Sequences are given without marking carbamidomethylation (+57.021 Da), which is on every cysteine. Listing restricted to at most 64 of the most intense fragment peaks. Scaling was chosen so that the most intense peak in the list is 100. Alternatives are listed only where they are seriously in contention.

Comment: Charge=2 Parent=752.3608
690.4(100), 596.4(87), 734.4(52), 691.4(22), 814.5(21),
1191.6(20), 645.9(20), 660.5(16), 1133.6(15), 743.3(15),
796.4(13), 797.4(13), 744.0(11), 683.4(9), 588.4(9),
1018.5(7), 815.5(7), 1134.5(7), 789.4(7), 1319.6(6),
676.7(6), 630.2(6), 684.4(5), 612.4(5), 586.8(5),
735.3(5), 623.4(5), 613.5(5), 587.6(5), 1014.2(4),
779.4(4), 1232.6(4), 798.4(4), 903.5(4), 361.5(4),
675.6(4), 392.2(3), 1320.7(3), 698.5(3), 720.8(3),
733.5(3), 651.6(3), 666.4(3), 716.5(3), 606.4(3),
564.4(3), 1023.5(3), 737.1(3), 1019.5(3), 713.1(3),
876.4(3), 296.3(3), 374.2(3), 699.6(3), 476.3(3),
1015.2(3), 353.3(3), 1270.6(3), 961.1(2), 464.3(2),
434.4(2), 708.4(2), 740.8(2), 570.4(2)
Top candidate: AISVDDNVPETESK
Certainty: 99%
Mods: none
Chemical formula: C62H102N16O27
Error: -2.0 ppm
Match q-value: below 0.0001
Measured neutral mass: 1502.707 Da
Order taken from the database: A1-I2, P9-E10, T11-E12, S13-K14
Assignments: 353.3 is b4-H2O, 464.3 is y4, 660.5 is y12^2, 690.4 is y6, 691.4 is y6 13C, 743.3 is parent-H2O^2, 789.4 is y7, 796.4 is b8-H2O, 814.5 is b8, 815.5 is b8 13C, 903.5 is y8, 1018.5 is y9, 1019.5 is y9 13C, 1023.5 is b10-NH3, 1133.6 is y10, 1134.5 is y10 13C, 1232.6 is y11, 1270.6 is b12, 1319.6 is y12, 1320.7 is y12 13C

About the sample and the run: The sample was taken from Magallana gigas. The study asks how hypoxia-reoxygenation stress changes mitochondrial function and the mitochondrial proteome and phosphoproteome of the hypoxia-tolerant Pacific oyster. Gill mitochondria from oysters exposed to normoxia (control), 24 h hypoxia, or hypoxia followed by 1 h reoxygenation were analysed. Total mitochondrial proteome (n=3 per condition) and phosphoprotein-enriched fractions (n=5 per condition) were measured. The sample: material: gill mitochondria; extract: phosphoprotein-enriched mitochondrial proteins. Peptides were generated by digestion with trypsin. Low-resolution MS/MS; allow 0.5 m/z on fragment masses.